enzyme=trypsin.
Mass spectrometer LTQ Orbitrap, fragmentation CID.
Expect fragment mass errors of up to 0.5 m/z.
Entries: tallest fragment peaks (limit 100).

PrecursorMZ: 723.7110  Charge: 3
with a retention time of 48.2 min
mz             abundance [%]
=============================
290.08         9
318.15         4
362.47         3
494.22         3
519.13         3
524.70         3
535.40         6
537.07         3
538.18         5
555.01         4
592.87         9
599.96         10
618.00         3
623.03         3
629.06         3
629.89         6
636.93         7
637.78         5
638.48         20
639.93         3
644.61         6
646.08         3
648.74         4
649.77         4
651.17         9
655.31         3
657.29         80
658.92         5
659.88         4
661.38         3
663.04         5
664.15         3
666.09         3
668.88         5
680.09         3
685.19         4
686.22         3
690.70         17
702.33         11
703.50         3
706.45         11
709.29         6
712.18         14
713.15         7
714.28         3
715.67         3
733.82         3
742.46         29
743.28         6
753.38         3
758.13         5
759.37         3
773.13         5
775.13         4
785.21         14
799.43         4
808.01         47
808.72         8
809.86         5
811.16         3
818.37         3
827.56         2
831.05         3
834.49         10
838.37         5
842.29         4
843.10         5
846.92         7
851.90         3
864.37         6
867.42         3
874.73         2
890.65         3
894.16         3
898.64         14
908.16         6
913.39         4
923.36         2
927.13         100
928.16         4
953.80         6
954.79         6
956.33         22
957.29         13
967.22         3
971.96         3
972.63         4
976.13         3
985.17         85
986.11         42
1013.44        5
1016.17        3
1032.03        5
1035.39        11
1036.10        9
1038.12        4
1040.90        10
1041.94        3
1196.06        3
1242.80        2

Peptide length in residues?
20 residues in total.

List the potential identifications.
VTGPSLMGEIFNISAEKGYR
Posterior probability: 98%

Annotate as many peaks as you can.
y10^2+ 592.87
y18-H2O^3+ 651.17
y18^3+ 657.29
y19^3+ 690.70
y6-NH3 706.45
y13^2+ 742.46
y14^2+ 808.01
y17^2+ 956.33
y18^2+ 985.17
y19^2+ 1035.39

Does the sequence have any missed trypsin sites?
1 missed, following K17.

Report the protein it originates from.
N-acetylglucosaminyldiphosphoundecaprenol N-acetyl-beta-D-mannosaminyltransferase (C8U37_10236, A0A2T5IQ26), residues 120 to 139.

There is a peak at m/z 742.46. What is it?
The ion y13^2+ gives the peak at m/z 742.46; it corresponds to the last 13 residues (GEIFNISAEKGYR), charge 2+.

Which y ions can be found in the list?
y10, y13, y14, y17, y18 and y19.